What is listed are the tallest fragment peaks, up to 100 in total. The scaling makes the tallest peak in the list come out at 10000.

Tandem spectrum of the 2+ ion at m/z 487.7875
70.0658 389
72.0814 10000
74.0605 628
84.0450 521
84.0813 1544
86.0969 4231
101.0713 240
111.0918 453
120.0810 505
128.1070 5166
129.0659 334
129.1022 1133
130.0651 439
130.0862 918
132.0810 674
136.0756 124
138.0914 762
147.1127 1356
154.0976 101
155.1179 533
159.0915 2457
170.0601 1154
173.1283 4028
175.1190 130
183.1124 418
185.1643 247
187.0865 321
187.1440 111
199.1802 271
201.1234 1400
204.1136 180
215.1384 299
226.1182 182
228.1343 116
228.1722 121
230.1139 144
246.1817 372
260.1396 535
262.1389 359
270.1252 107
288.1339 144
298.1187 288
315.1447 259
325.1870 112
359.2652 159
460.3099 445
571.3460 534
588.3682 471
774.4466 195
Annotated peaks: y1 147.1127, y2 246.1817, y3 359.2652, y4 460.3099, y5 588.3682, y6 774.4466, b2 201.1234, y1-H2O 129.1022, y1-NH3 130.0862, y2-H2O 228.1722, y5-NH3 571.3460, b2-H2O 183.1124, a2 173.1283, TL-CO internal 187.1440, TL internal 215.1384, QT internal 230.1139, TW-CO internal 260.1396, TW-H2O internal 270.1252, TW internal 288.1339, WQ internal 315.1447, imm(V) 72.0814, imm(T) 74.0605, imm(Q-NH3) 84.0450, imm(K-NH3) 84.0813, imm(L/I) 86.0969, imm(Q) 101.0713, imm(W) 159.0915
Putative IDs:
* VTWQTLVK (0.99)
Modifications: none
Elemental formula: C46H75N11O12
Error: +0.8 ppm
Share of listed intensity explained: 72%
Species: Priestia megaterium

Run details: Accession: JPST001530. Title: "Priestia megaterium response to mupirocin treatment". The specimen is from Priestia megaterium NBRC 15308 = ATCC 14581. The study examines the expression of two isoleucyl-tRNA synthetase genes (ileS1, constitutive; ileS2, stress-induced and conferring mupirocin resistance) in Priestia megaterium. Cells were grown under control conditions and with mupirocin, and their proteomes were analysed. The sample: strain: NBRC 15308 (ATCC 14581). Enzyme: trypsin. Measured on Q Exactive.